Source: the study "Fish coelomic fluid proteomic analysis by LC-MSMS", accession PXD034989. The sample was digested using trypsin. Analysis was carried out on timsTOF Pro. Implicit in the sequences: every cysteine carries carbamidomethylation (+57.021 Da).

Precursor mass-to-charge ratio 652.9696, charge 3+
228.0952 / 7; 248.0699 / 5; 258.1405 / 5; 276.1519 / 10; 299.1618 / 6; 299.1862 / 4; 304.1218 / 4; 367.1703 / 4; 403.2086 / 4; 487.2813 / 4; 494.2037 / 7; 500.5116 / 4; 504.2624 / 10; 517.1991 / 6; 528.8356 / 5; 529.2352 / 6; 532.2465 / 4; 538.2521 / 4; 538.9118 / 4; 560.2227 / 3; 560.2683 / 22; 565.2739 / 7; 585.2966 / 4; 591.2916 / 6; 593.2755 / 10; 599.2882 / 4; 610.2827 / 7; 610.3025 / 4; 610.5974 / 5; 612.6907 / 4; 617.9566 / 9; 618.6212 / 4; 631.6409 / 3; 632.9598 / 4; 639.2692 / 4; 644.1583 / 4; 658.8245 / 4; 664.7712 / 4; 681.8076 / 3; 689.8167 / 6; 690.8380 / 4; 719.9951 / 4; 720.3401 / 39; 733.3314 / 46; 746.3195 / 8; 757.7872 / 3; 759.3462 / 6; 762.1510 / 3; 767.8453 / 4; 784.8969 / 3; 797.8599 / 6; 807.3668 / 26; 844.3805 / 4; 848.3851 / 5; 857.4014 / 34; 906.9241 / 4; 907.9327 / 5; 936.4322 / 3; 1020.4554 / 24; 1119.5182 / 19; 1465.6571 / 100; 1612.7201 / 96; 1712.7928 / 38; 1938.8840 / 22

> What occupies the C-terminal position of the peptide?
Lysine, symbol K.

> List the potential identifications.
1. SGTVFSCVVYHESIDEK (99%)

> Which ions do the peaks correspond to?
b3-18	228.0952
internal SC	248.0699
y2-18	258.1405
y2	276.1519
internal VFSC	494.2037
y4	504.2624
internal YHES	517.1991
internal VYHE	529.2352
y9^2	560.2683
y5	591.2916
b11-18^2	610.2827
y11^2	689.8167
y6	720.3401
y12^2	733.3314
y13-18^2	797.8599
y7	857.4014
y15^2	906.9241
y8	1020.4554
y9	1119.5182
y12	1465.6571
y13	1612.7201

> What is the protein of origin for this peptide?
Uncharacterized protein LOC109106335 (LOC109106335, A0A9R0A8J6, Cyprinus carpio), residues 524 to 540 (shared; other genes: 8).

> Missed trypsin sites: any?
Zero missed sites.

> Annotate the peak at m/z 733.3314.
What appears at m/z 733.3314 is y12^2, namely the last 12 residues (SCVVYHESIDEK), charge 2+.

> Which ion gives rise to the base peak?
What appears at m/z 1465.6571 is y12, namely the last 12 residues (SCVVYHESIDEK), charge 1+.